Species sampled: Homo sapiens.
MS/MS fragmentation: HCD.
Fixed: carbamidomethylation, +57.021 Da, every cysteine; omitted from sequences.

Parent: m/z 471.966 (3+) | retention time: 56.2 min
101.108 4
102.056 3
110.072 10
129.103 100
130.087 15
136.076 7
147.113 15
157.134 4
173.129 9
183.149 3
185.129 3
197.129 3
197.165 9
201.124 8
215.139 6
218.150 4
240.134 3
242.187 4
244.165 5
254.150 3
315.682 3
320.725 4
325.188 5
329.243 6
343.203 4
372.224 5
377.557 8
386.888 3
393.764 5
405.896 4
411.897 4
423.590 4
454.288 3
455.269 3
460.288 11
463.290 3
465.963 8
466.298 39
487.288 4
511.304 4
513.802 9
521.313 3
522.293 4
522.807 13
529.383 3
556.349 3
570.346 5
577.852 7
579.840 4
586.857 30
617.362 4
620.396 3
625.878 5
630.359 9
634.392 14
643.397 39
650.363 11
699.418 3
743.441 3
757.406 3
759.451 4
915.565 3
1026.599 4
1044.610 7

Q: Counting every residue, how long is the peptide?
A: Peptide length = 11 residues.

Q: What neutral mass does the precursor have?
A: Applying (m/z − 1.00728) × 3 yields 1412.876 Da.

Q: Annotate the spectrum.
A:
147.113,y1
529.383,y4
329.243,y5++
393.764,y6++
915.565,y7
1044.610,y8
522.807,y8++
586.857,y9++
643.397,y10++
242.187,b2
757.406,b6
521.313,b8++
577.852,b9++
634.392,b10++
129.103,y1-H2O
130.087,y1-NH3
1026.599,y8-H2O
513.802,y8-H2O++
625.878,b10-NH3++
101.108,a1
465.963,p-H2O+++
102.056,imm E

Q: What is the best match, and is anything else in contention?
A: KLKEEEKRLLK
Confidence in the match: 99%

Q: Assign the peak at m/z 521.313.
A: The peak at m/z 521.313 is assigned to b8++, which represents the first 8 residues (KLKEEEKR), charge 2+.

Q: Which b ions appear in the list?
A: b2, b6, b8, b9 and b10.

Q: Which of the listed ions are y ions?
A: y1, y4, y5, y6, y7, y8, y9 and y10.

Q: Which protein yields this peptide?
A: Clusterin-associated protein 1 (CLUAP1, Q96AJ1), residues 297 to 307.